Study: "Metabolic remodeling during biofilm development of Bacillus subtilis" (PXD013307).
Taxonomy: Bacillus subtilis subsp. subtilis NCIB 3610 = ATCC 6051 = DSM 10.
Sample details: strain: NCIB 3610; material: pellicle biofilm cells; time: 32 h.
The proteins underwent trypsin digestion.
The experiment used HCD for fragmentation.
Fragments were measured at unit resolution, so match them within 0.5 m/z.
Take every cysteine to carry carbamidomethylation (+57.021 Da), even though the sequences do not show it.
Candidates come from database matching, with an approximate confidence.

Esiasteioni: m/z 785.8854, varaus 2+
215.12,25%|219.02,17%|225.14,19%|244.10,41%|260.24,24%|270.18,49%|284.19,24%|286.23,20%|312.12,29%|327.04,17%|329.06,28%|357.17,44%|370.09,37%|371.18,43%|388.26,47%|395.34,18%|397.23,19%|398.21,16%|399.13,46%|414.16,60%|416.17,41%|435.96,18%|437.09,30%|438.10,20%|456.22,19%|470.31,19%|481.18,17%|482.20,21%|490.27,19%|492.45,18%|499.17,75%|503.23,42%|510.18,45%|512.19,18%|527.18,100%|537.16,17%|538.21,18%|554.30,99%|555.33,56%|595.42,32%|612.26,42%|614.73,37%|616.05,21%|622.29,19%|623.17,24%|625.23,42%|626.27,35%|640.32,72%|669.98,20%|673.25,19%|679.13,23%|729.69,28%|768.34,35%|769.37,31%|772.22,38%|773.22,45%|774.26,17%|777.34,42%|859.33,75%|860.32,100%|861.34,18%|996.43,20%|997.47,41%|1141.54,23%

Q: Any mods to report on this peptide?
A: No, none.

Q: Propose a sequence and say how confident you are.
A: LTESGSHSFAPGAGPR
Probability correct: 0.99

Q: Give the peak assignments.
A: y6 at 554.30 | y9 at 859.33 | y7 at 625.23 | y8 at 772.22 | y3-NH3 at 312.12 | y3 at 329.06 | b2 at 215.12 | y10 at 996.43 | b5-H2O at 470.31 | y6-NH3 at 537.16

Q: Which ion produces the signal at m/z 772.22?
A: m/z: 772.22 | Ion: y8 | Description: the last 8 residues (FAPGAGPR), charge 1+

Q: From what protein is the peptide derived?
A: 6-phosphogluconolactonase (pgl, O34499), residues 180 to 195.

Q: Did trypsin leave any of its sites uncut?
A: The peptide contains none.

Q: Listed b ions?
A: b2.